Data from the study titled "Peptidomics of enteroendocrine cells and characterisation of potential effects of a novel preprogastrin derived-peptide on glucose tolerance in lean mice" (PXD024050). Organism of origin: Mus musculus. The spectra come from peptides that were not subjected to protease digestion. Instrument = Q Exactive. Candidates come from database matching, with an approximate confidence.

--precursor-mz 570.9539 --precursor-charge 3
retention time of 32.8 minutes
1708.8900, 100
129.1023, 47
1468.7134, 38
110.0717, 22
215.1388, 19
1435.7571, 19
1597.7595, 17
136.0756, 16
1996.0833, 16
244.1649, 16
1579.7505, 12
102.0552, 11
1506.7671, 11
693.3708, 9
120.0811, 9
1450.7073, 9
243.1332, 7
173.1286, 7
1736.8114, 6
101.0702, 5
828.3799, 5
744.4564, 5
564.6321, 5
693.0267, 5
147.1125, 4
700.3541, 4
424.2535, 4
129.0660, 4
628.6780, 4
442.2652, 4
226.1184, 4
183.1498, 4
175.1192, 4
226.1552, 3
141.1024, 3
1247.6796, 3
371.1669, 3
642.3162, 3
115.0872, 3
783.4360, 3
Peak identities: 101.0702 imm(Q), 102.0552 imm(E), 110.0717 imm(H), 129.1023 y1-H2O, 136.0756 imm(Y), 147.1125 y1, 215.1388 a2, 226.1552 y2-H2O, 243.1332 b2, 244.1649 y2, 424.2535 y4-H2O, 442.2652 y4, 642.3162 y11²⁺, 783.4360 y7, 1450.7073 y13-H2O, 1468.7134 y13, 1579.7505 y14-H2O, 1597.7595 y14
Best candidate: LEGQEAHYNNLPTPK
Match probability: 99%
Other candidates: nothing close
Formula: C75H115N21O25; Mass error: +1.5 ppm; Cleavages seen: 7 of 14; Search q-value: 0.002; From protein: Keratin, type I cytoskeletal 19 (Krt19, P19001); Residues: 387-401; Species: Mus musculus